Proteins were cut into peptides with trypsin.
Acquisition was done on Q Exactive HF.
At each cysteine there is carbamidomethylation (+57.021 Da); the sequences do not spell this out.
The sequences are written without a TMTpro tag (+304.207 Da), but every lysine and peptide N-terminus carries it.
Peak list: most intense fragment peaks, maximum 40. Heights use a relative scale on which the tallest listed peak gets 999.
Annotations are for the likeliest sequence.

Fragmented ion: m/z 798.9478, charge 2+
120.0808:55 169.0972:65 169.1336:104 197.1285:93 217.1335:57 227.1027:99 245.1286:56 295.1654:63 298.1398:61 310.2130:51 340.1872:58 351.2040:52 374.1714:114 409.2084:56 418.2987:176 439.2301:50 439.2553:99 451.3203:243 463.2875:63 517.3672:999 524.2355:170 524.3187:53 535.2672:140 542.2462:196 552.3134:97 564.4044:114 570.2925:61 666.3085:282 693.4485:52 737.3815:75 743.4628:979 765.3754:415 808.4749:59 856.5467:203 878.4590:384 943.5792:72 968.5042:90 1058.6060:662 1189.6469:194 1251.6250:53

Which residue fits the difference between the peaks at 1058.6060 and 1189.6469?
The difference is 131.0409, which corresponds to methionine (M), residue mass 131.0405.

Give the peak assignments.
int. VP-28 169.1336, int. VP 197.1285, int. PE 227.1027, y2 295.1654, int. PEL 340.1872, b1 418.2987, int. VPEL 439.2553, b2 517.3672, int. PELSD 542.2462, b4 743.4628, b5 856.5467, b6 943.5792, b7 1058.6060, b8 1189.6469

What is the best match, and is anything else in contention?
LVPELSDMIIY, near certain, 99%

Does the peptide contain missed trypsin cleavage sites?
The peptide contains none.

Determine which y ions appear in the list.
y2.

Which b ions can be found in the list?
b1, b2, b4, b5, b6, b7 and b8.

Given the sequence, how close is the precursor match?
Error +0.3 ppm vs. calculated m/z 798.9475.